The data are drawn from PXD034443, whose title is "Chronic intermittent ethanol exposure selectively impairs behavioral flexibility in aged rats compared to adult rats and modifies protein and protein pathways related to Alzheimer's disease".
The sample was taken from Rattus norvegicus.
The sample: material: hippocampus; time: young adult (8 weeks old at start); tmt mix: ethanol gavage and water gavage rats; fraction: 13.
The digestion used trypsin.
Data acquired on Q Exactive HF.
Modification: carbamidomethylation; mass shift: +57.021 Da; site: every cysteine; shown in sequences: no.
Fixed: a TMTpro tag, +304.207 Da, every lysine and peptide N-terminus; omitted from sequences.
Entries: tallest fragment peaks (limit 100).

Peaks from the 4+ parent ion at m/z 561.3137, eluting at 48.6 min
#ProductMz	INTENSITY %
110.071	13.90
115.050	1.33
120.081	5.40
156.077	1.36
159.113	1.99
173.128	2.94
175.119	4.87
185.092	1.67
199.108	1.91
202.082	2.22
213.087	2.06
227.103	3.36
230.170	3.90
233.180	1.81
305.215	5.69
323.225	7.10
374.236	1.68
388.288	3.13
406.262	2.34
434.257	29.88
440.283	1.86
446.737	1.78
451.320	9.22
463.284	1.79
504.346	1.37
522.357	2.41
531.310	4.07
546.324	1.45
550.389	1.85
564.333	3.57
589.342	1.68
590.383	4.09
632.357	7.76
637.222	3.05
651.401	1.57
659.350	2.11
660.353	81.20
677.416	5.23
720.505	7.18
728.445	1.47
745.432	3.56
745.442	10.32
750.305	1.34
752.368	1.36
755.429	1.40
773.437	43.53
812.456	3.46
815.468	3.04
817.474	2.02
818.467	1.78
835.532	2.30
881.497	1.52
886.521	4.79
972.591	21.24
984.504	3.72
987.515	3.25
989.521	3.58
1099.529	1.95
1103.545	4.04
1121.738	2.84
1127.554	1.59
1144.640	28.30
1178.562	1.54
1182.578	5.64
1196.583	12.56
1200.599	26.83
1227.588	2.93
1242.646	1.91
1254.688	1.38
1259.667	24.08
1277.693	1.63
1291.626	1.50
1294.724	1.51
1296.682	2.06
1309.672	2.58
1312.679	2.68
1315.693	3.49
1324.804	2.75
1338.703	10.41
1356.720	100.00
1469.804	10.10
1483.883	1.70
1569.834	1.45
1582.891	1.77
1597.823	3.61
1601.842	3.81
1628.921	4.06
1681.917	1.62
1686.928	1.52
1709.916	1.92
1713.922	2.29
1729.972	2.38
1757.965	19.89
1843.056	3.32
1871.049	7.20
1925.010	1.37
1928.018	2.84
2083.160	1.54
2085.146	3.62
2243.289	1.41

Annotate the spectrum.
110.071 = imm. H, 175.119 = y1, 185.092 = PD-28 internal, 199.108 = PE-28 internal, 213.087 = PD internal, 227.103 = PE internal, 305.215 = cleaved tag, 406.262 = a1, 434.257 = b1, 531.310 = b2, 632.357 = a3, 637.222 = PDGDHD internal, 660.353 = b3, 720.505 = y3, 745.442 = a4, 755.429 = b4-18, 773.437 = b4, 835.532 = y4, 886.521 = b5, 972.591 = y5, 1144.640 = y7, 1242.646 = y8-17, 1259.667 = y8, 1338.703 = y9-18, 1356.720 = y9, 1469.804 = y10, 1582.891 = y11

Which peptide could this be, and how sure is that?
1. EPEILPDGDHDLKR, confident

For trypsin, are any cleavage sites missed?
1 skipped, after K13.

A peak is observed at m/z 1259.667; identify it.
The peak at m/z 1259.667 comes from y8, that is, the last 8 residues (DGDHDLKR), charge 1+.